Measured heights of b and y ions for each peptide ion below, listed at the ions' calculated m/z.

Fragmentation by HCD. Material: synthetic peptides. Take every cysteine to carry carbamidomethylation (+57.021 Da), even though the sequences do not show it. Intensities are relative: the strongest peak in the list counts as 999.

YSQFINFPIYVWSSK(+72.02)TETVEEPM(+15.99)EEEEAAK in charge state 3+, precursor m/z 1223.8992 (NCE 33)
Mz 147.113 Int 416 [y1+], Mz 218.150 Int 193 [y2+], Mz 379.161 Int 242 [b3+], Mz 525.226 Int 284 [y9++], Mz 526.230 Int 320 [b4+],
Mz 900.425 Int 495 [b7+], Mz 1049.446 Int 999 [y9+], Mz 1307.531 Int 684 [y11+]

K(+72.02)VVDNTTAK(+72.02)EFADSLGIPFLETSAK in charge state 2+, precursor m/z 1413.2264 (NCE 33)
Mz 147.113 Int 31 [y1+], Mz 218.150 Int 20 [y2+], Mz 300.192 Int 163 [b2+], Mz 305.182 Int 50 [y3+], Mz 399.260 Int 85 [b3+],
Mz 406.230 Int 137 [y4+], Mz 514.287 Int 49 [b4+], Mz 535.272 Int 115 [y5+], Mz 628.330 Int 37 [b5+], Mz 648.356 Int 102 [y6+],
Mz 729.378 Int 45 [b6+], Mz 795.425 Int 27 [y7+], Mz 830.425 Int 20 [b7+], Mz 892.477 Int 999 [y8+], Mz 901.463 Int 28 [b8+],
Mz 1005.562 Int 40 [y9+], Mz 1062.583 Int 177 [y10+], Mz 1101.579 Int 13 [b9+], Mz 1175.667 Int 44 [y11+], Mz 1230.621 Int 20 [b10+],
Mz 1262.699 Int 77 [y12+], Mz 1377.726 Int 71 [y13+], Mz 1448.763 Int 59 [y14+], Mz 1595.832 Int 47 [y15+], Mz 1724.874 Int 41 [y16+],
Mz 1924.990 Int 22 [y17+], Mz 1996.027 Int 12 [y18+]

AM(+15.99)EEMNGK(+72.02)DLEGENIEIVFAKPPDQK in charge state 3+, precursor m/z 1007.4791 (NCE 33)
Mz 147.113 Int 43 [y1+], Mz 219.080 Int 144 [b2+], Mz 244.129 Int 45 [y4++], Mz 275.171 Int 57 [y2+], Mz 348.122 Int 106 [b3+],
Mz 390.198 Int 24 [y3+], Mz 477.165 Int 59 [b4+], Mz 487.251 Int 81 [y4+], Mz 515.290 Int 15 [y9++], Mz 584.304 Int 999 [y5+],
Mz 608.205 Int 21 [b5+], Mz 712.399 Int 114 [y6+], Mz 779.270 Int 21 [b7+], Mz 783.436 Int 93 [y7+], Mz 930.504 Int 156 [y8+],
Mz 1029.573 Int 88 [y9+], Mz 1094.413 Int 22 [b9+], Mz 1142.657 Int 37 [y10+], Mz 1271.699 Int 70 [y11+]

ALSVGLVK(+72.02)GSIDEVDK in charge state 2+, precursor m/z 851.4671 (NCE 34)
Mz 147.113 Int 97 [y1+], Mz 185.128 Int 386 [b2+], Mz 262.140 Int 202 [y2+], Mz 272.160 Int 297 [b3+], Mz 361.208 Int 110 [y3+],
Mz 371.229 Int 48 [b4+], Mz 428.250 Int 151 [b5+], Mz 490.251 Int 183 [y4+], Mz 531.769 Int 36 [y9++], Mz 541.334 Int 67 [b6+],
Mz 581.304 Int 50 [y10++], Mz 605.278 Int 221 [y5+], Mz 640.403 Int 27 [b7+], Mz 718.362 Int 105 [y6+], Mz 805.394 Int 185 [y7+],
Mz 862.415 Int 999 [y8+], Mz 1062.531 Int 962 [y9+], Mz 1161.600 Int 571 [y10+], Mz 1274.684 Int 197 [y11+], Mz 1331.705 Int 652 [y12+],
Mz 1430.774 Int 62 [y13+], Mz 1517.806 Int 62 [y14+]

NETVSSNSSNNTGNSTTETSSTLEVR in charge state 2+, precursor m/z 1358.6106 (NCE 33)
Mz 175.119 Int 506 [y1+], Mz 244.093 Int 703 [b2+], Mz 274.187 Int 540 [y2+], Mz 345.140 Int 455 [b3+], Mz 403.230 Int 511 [y3+],
Mz 704.394 Int 501 [y6+], Mz 791.426 Int 526 [y7+], Mz 892.473 Int 999 [y8+], Mz 1021.516 Int 277 [y9+], Mz 1122.564 Int 756 [y10+],
Mz 1223.611 Int 540 [y11+], Mz 1310.643 Int 511 [y12+], Mz 1481.708 Int 652 [y14+], Mz 1582.755 Int 300 [y15+]

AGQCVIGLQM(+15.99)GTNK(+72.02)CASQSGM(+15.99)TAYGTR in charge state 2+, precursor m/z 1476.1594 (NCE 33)
Mz 175.119 Int 393 [y1+], Mz 257.124 Int 598 [b3+], Mz 333.188 Int 999 [y3+], Mz 496.251 Int 768 [y4+], Mz 567.289 Int 381 [y5+],
Mz 668.336 Int 605 [y6+], Mz 686.329 Int 381 [b7+], Mz 815.372 Int 185 [y7+], Mz 872.393 Int 282 [y8+], Mz 959.425 Int 327 [y9+],
Mz 1087.484 Int 193 [y10+], Mz 1174.516 Int 260 [y11+], Mz 1245.553 Int 194 [y12+]

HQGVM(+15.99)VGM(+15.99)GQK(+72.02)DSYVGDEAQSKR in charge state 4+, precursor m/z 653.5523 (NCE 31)
Mz 175.119 Int 251 [y1+], Mz 211.611 Int 84 [b4++], Mz 240.133 Int 22 [y6+++], Mz 259.656 Int 20 [y4++], Mz 266.125 Int 221 [b2+],
Mz 285.129 Int 645 [b5++], Mz 295.174 Int 55 [y5++], Mz 303.214 Int 82 [y2+], Mz 323.146 Int 30 [b3+], Mz 334.663 Int 178 [b6++],
Mz 359.696 Int 116 [y6++], Mz 363.174 Int 504 [b7++], Mz 390.246 Int 213 [y3+], Mz 417.209 Int 51 [y7++], Mz 422.215 Int 450 [b4+],
Mz 436.691 Int 116 [b8++], Mz 445.720 Int 264 [y8++], Mz 465.202 Int 148 [b9++], Mz 495.254 Int 286 [y9++], Mz 518.305 Int 155 [y4+],
Mz 518.918 Int 22 [y13+++], Mz 529.231 Int 45 [b10++], Mz 561.604 Int 7 [y14+++], Mz 569.250 Int 720 [b5+], Mz 576.786 Int 130 [y10++],
Mz 580.611 Int 24 [y15+++], Mz 589.342 Int 186 [y5+], Mz 593.599 Int 2 [b16+++], Mz 620.302 Int 195 [y11++], Mz 629.289 Int 129 [b11++],
Mz 629.623 Int 32 [y16+++], Mz 648.630 Int 29 [y17+++], Mz 668.318 Int 274 [b6+], Mz 677.815 Int 345 [y12++], Mz 718.384 Int 201 [y6+],
Mz 725.340 Int 423 [b7+], Mz 730.319 Int 12 [b13++], Mz 770.332 Int 18 [b21+++], Mz 777.873 Int 590 [y13++], Mz 782.695 Int 7 [y21+++],
Mz 833.411 Int 297 [y7+], Mz 841.903 Int 79 [y14++], Mz 861.385 Int 8 [b15++], Mz 870.413 Int 396 [y15++], Mz 872.375 Int 149 [b8+],
Mz 890.433 Int 999 [y8+], Mz 929.397 Int 49 [b9+], Mz 943.931 Int 135 [y16++], Mz 947.409 Int 12 [b17++], Mz 972.442 Int 106 [y17++],
Mz 989.501 Int 333 [y9+], Mz 1021.976 Int 26 [y18++], Mz 1057.455 Int 76 [b10+], Mz 1095.494 Int 16 [y19++], Mz 1152.564 Int 49 [y10+],
Mz 1239.596 Int 156 [y11+], Mz 1257.571 Int 2 [b11+], Mz 1354.623 Int 75 [y12+]

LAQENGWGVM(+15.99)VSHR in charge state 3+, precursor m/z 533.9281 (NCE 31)
Mz 175.119 Int 845 [y1+], Mz 185.128 Int 999 [b2+], Mz 249.643 Int 49 [y4++], Mz 312.178 Int 252 [y2+], Mz 313.187 Int 323 [b3+],
Mz 323.160 Int 129 [y5++], Mz 372.695 Int 60 [y6++], Mz 399.210 Int 701 [y3+], Mz 401.205 Int 537 [y7++], Mz 442.230 Int 57 [b4+],
Mz 494.245 Int 269 [y8++], Mz 498.278 Int 719 [y4+], Mz 522.756 Int 298 [y9++], Mz 556.273 Int 32 [b5+], Mz 579.777 Int 220 [y10++],
Mz 613.294 Int 90 [b6+], Mz 644.299 Int 234 [y11++], Mz 645.314 Int 882 [y5+], Mz 708.328 Int 259 [y12++], Mz 743.846 Int 165 [y13++],
Mz 799.373 Int 24 [b7+], Mz 801.404 Int 921 [y7+], Mz 856.395 Int 170 [b8+], Mz 987.483 Int 122 [y8+], Mz 1044.504 Int 126 [y9+],
Mz 1102.499 Int 2 [b10+], Mz 1158.547 Int 50 [y10+], Mz 1287.590 Int 24 [y11+], Mz 1288.599 Int 58 [b12+]

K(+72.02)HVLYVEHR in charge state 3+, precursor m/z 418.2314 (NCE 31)
Mz 156.593 Int 29 [y2++], Mz 175.119 Int 999 [y1+], Mz 221.114 Int 12 [y3++], Mz 270.648 Int 44 [y4++], Mz 275.671 Int 4 [b4++],
Mz 312.178 Int 351 [y2+], Mz 338.182 Int 302 [b2+], Mz 352.180 Int 83 [y5++], Mz 406.737 Int 4 [b6++], Mz 408.722 Int 93 [y6++],
Mz 437.251 Int 204 [b3+], Mz 441.220 Int 395 [y3+], Mz 458.256 Int 20 [y7++], Mz 526.785 Int 6 [y8++], Mz 539.788 Int 5 [b8++],
Mz 540.289 Int 285 [y4+], Mz 550.335 Int 320 [b4+], Mz 703.352 Int 132 [y5+], Mz 713.398 Int 191 [b5+], Mz 812.466 Int 55 [b6+],
Mz 816.436 Int 49 [y6+], Mz 915.505 Int 13 [y7+]